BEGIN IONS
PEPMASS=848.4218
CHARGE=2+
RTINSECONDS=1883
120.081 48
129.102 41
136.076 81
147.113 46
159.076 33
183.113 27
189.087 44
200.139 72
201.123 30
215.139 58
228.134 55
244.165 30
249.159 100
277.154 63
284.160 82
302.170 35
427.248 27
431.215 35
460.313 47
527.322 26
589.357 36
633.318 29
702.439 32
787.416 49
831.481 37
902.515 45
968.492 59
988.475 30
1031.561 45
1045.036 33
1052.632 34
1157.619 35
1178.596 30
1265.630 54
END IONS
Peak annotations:
129.102: y_1-H2O
147.113: y_1
189.087: b_2
284.160: b_3-H2O
302.170: b_3
431.215: b_4
460.313: y_4
589.357: y_5
633.318: y_11 2+
702.439: y_6
831.481: y_7
902.515: y_8
1031.561: y_9
1178.596: y_10
1265.630: y_11
Likeliest peptide: TSLESM(ox)EAEIESLLK
Reliability: 0.99
Modified residues: oxidation on M6; Chemical formula: C71H122N16O29S; Calculated mass: 1694.8284 Da; Precursor mass error: +0.4 ppm; Bonds covered: 11 of 14; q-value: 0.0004

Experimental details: Sample details: material: biological traces on historical clothing; extract: SDS-PAGE single band, trypsin digest. The enzyme used for digestion was trypsin. The mass spectrometer used for acquisition was Orbitrap Astral.